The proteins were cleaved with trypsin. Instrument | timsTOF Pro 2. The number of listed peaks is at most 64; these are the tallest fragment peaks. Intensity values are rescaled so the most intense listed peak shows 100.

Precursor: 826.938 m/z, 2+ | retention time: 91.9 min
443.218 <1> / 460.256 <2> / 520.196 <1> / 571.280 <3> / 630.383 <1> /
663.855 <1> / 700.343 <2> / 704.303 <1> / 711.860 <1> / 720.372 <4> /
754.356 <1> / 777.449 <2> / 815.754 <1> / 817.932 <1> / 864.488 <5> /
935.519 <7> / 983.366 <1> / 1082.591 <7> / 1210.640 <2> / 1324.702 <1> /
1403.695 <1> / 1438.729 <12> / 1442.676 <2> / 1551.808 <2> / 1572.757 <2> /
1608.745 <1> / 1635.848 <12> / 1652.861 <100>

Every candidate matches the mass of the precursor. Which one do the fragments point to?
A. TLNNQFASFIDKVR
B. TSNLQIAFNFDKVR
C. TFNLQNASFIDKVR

A. Count the b and y ions that match: 11 for A, 1 for B and 5 for C.

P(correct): 99%
Matched peaks: 443.218 [b4]; 571.280 [b5]; 630.383 [y5]; 700.343 [b6-H2O]; 777.449 [y6]; 817.932 [prec-H2O++]; 864.488 [y7]; 935.519 [y8]; 1082.591 [y9]; 1210.640 [y10]; 1324.702 [y11]; 1438.729 [y12]; 1551.808 [y13]; 1652.861 [prec]